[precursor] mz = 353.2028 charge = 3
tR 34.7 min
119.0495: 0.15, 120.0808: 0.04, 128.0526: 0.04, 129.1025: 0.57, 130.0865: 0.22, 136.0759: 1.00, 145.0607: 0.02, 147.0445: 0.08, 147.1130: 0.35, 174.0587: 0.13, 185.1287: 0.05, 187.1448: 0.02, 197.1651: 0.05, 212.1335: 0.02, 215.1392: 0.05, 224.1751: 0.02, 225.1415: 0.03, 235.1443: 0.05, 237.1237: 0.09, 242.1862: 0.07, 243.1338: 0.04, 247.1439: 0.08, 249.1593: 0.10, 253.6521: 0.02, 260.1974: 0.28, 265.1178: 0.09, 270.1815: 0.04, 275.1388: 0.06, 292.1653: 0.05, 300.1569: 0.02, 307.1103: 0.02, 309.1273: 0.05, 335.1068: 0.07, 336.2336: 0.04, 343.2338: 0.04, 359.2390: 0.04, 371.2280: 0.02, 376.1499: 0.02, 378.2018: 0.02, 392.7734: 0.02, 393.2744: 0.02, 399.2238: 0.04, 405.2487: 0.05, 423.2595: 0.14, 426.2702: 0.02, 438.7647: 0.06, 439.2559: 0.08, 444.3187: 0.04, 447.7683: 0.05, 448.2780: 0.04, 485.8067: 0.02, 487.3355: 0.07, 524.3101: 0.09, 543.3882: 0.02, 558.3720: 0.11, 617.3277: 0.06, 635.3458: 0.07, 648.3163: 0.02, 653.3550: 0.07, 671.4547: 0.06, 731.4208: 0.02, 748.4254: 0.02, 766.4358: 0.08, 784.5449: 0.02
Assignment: YKLETYLK [0.99]
PTMs: none
Elemental formula: C51H80N10O14
Matched intensity: 69%
Source protein: COP9 signalosome complex subunit 4 (COPS4, Q9BT78)
Location: 143-150
Species: Homo sapiens
Precursor neutral mass: 1056.587 Da
Residues whose order the peaks leave open: none
Explained peaks:
129.1025 y1-H2O
130.0865 y1-NH3
136.0759 immonium Y
147.1130 y1
212.1335 y3 2+
215.1392 int LE-CO
237.1237 int TY-CO
242.1862 y2-H2O
243.1338 int LE
253.6521 y4-H2O 2+
260.1974 y2
265.1178 int TY
275.1388 b2-NH3
292.1653 b2
371.2280 int KLE
378.2018 int TYL
405.2487 b3
423.2595 y3
438.7647 y7-H2O 2+
439.2559 y7-NH3 2+
447.7683 y7 2+
524.3101 y4
617.3277 b5-H2O
635.3458 b5
653.3550 y5
748.4254 y6-H2O
766.4358 y6

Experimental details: Species sampled: Homo sapiens. Peptides were fragmented with HCD.